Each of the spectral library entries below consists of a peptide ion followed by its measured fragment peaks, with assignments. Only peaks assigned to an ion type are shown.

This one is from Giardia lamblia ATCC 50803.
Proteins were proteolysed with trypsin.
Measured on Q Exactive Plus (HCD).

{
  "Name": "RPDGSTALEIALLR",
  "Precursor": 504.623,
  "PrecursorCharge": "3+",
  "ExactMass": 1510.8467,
  "peakList": [[175.119, 100, "y1"], [288.203, 40, "y2"], [401.287, 41, "y3"], [472.324, 96, "y4"], [585.408, 91, "y5"], [596.281, 23, "b6-H2O"], [614.290, 28, "b6"], [657.333, 29, "a7"], [685.327, 93, "b7"], [714.450, 59, "y6"], [798.411, 34, "b8"], [827.532, 20, "y7"], [927.455, 61, "b9"]]
}
ID confidence: 99%

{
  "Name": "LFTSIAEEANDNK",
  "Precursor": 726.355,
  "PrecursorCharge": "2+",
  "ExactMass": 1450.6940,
  "peakList": [[102.055, 11, "E immonium"], [120.081, 82, "F immonium"], [129.102, 64, "y1-H2O"], [130.086, 16, "y1-NH3"], [147.113, 38, "y1"], [161.092, 12, "internal TS-CO"], [171.077, 20, "internal TS-H2O"], [173.128, 14, "internal SI-CO"], [185.129, 10, "internal IA"], [189.087, 19, "internal TS"], [201.123, 21, "internal SI"], [233.165, 100, "a2"], [249.123, 12, "internal FT"], [261.159, 80, "b2"], [362.208, 17, "b3"], [431.231, 24, "b4-H2O"], [490.226, 19, "y4"], [561.263, 25, "y5"], [690.306, 29, "y6"], [717.348, 11, "p-H2O^2"], [819.345, 34, "y7"], [890.385, 89, "y8"], [1003.466, 23, "y9"], [1090.498, 25, "y10"], [1191.550, 42, "b11"]]
}
ID confidence: 99%

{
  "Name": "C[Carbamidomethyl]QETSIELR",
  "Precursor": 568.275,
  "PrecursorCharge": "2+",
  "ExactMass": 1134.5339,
  "peakList": [[84.045, 10, "E-H2O immonium"], [86.097, 42, "L/I immonium"], [101.071, 6, "Q immonium"], [102.055, 8, "E immonium"], [133.043, 60, "a1"], [175.119, 46, "y1"], [271.086, 10, "b2-H2O"], [272.069, 21, "b2-NH3"], [288.203, 39, "y2"], [289.096, 51, "b2"], [417.246, 22, "y3"], [418.139, 15, "b3"], [479.251, 8, "y8-H2O^2"], [530.330, 22, "y4"], [559.267, 15, "p-H2O^2"], [559.767, 19, "p-NH3^2"], [617.362, 45, "y5"], [718.410, 70, "y6"], [829.439, 13, "y7-H2O"], [847.453, 100, "y7"], [958.485, 15, "y8-NH3"], [975.502, 8, "y8"]]
}
ID confidence: 99%